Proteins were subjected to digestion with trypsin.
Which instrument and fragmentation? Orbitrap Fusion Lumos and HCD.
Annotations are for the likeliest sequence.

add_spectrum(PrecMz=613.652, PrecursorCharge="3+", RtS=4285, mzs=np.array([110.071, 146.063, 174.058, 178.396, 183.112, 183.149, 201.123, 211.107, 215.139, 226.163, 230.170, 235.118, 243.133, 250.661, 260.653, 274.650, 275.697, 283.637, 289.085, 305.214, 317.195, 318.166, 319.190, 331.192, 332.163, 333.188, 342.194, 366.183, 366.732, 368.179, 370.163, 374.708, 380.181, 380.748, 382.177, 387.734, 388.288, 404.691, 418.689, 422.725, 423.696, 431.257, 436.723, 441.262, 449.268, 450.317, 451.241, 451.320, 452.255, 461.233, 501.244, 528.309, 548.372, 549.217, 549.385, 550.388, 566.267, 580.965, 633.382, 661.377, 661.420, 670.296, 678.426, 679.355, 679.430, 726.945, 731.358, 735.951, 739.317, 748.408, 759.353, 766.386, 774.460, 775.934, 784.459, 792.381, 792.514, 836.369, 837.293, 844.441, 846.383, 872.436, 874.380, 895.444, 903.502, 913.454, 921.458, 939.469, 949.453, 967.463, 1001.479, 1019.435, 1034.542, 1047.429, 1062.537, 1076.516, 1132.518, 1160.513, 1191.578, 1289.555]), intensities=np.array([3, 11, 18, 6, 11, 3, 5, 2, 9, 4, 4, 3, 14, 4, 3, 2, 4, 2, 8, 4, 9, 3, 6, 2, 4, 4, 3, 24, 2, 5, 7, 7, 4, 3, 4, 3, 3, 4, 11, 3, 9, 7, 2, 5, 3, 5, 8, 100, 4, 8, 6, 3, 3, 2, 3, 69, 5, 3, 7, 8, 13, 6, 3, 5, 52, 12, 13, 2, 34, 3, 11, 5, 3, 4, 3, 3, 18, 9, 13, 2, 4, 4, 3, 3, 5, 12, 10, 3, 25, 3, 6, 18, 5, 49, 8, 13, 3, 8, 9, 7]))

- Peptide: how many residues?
  A total of 12 residues.

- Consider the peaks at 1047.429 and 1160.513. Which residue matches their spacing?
  Measured gap 113.084 versus residue mass 113.084: a match to leucine or isoleucine (L/I).

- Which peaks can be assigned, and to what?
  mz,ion
451.32,y1 +K(tmtpro)
226.16,y1^2
550.39,y2 +V
275.70,y2^2
679.43,y3 +E
792.51,y4 +L
775.93,y10^2
174.06,b1 +(ac)-M
289.09,b2 +D
670.30,b5 +PQR
837.29,b6 +S(ph)
1047.43,b8 +PL
1160.51,b9 +L
1289.56,b10 +E
661.42,y3-H2O
726.95,y10-H3PO4^2
784.46,y11-H3PO4^2
739.32,b6-H3PO4
370.16,b6-H3PO4^2
836.37,b7-H3PO4
418.69,b7-H3PO4^2
949.45,b8-H3PO4
1062.54,b9-H3PO4
1191.58,b10-H3PO4
146.06,a1
1019.44,a8
1132.52,a9
215.14,int(LE-CO)
243.13,int(LE)
549.22,int(PQRS(ph))
759.35,int(PQRS(ph)PL)
305.21,intact tag

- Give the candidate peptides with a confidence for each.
  * (ac)-MDPQRS(ph)PLLEVK(tmtpro) - 99%

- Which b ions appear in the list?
  b1, b2, b5, b6, b8, b9 and b10.

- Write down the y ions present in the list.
  y1, y2, y3, y4 and y10.